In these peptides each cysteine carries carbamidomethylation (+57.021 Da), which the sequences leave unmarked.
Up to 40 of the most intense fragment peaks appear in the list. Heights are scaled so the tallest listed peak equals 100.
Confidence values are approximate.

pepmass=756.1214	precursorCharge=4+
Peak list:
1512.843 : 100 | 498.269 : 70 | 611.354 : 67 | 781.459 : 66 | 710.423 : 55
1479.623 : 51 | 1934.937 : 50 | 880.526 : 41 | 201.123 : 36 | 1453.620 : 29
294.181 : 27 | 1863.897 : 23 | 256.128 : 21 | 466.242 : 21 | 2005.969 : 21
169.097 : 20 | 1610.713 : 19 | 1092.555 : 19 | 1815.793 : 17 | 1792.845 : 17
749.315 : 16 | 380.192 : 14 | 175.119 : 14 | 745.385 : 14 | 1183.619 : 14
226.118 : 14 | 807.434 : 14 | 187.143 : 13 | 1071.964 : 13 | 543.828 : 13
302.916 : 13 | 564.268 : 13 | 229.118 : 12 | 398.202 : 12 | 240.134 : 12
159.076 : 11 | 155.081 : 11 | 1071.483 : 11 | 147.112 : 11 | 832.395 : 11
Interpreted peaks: 147.11 y1, 155.08 int(GP), 159.08 b2, 169.10 int(PA), 201.12 int(LS), 226.12 int(GPA), 229.12 int(ID), 240.13 int(PAA), 256.13 b3, 294.18 y2, 380.19 b5-H2O, 398.20 b5, 498.27 y4, 611.35 y5, 710.42 y6, 781.46 y7, 880.53 y8, 1183.62 y11, 1479.62 b16-H2O, 1610.71 b17, 1792.85 y16, 1863.90 y17, 1934.94 y18, 2005.97 y19
Suggested sequence: TGPAATTLSDTAAAETLIDSSEVAVIGFFK with a calcium ion in place of two protons (+37.947 Da); the site is not settled (0.90)
Precursor neutral mass: 3020.456 Da

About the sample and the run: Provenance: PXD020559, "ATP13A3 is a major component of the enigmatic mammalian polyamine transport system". The sample comes from Cricetulus griseus. The study asks why mutant Chinese hamster ovary cells (CHO-MG) take up less polyamine and resist the polyamine synthesis inhibitor MGBG. Label-free membrane proteomics compared four biological replicates each of wild-type CHO and CHO-MG cells, alongside genome sequencing and knockdown or complementation of ATP13A3. Conditions of this sample: strain: CHO cells; material: cells; extract: membrane fraction. The peptides come from proteins digested with trypsin. Acquisition was done on Q Exactive HF. Fragment peaks have been charge-reduced to 1+ wherever their charge could be determined.